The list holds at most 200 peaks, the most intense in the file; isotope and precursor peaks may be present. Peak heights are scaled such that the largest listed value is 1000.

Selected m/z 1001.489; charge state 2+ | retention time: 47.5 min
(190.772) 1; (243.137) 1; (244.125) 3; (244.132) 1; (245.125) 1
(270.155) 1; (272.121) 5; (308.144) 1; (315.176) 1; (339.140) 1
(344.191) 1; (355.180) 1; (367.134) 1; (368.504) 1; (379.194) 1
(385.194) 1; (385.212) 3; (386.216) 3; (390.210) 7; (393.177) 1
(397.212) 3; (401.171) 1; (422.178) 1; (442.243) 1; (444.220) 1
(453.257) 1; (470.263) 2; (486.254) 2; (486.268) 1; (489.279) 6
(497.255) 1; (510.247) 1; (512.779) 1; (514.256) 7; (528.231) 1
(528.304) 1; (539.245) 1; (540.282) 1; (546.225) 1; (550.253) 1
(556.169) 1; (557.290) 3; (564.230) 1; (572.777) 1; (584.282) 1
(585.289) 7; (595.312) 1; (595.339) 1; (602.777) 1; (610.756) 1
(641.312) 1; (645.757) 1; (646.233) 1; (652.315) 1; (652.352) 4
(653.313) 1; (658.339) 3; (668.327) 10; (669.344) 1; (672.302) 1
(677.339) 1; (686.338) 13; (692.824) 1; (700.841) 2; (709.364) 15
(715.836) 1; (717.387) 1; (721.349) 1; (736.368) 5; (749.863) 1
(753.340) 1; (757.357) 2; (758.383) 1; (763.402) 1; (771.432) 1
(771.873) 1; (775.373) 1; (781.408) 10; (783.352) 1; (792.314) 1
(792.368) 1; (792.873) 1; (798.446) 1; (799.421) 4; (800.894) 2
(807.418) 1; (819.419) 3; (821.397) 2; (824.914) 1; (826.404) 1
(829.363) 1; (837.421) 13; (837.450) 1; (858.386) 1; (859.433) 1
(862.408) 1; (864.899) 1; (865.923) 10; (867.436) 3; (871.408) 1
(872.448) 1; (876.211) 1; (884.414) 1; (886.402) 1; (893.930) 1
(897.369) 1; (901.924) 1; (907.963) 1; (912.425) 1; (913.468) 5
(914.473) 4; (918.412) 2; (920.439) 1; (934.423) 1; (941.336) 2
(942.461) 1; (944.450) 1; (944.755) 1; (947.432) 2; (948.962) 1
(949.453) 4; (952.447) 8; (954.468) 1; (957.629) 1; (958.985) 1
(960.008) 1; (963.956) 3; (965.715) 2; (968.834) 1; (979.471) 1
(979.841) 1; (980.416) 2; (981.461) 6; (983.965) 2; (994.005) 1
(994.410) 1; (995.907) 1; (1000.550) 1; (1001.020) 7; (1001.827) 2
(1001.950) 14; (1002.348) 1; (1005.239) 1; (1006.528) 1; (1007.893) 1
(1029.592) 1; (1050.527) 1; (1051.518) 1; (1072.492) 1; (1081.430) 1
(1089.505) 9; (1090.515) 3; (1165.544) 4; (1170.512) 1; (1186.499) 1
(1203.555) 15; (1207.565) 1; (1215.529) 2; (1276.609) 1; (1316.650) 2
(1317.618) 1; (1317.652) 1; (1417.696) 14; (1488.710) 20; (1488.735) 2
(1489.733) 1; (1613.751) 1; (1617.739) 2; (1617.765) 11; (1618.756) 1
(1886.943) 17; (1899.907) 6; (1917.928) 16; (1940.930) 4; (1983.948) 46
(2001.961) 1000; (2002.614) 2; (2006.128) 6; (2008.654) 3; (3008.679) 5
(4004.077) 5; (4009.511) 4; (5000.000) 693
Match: DGVIEASINHEQGYVQSR, probability 90%
Modifications: none | Monoisotopic mass: 2000.9552 Da | Share of listed intensity explained: 52% | Cleavages seen: 9 of 17 | Residues the ladder does not order: G2-V3, S7-E11, G13-Y14, Q16-R18
Fragment ions: 2001.96 is prec; 1488.71 is y_13; 1886.94 is y_17; 709.36 is y_6; 1417.70 is y_12; 837.42 is y_7; 1617.77 is y_14; 865.92 is y_15++; 585.29 is b_6; 514.26 is b_5; 390.21 is y_3; 489.28 is y_4; 272.12 is b_3; 1165.54 is b_11; 819.42 is y_7-H2O; 385.21 is b_4; 700.84 is y_12-NH3++; 757.36 is b_14++; 486.25 is a_5; 862.41 is b_16-NH3++; 510.25 is b_10-NH3++; 245.13 is y_2-NH3; 244.13 is a_3; 1618.76 is y_14 isotope

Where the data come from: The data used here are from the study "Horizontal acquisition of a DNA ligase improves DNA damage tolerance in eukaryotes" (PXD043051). In terms of species, the sample is from Adineta vaga. Sample conditions: material: whole animal soluble protein extract. The sample was digested using trypsin. Note that the instrument was timsTOF Pro.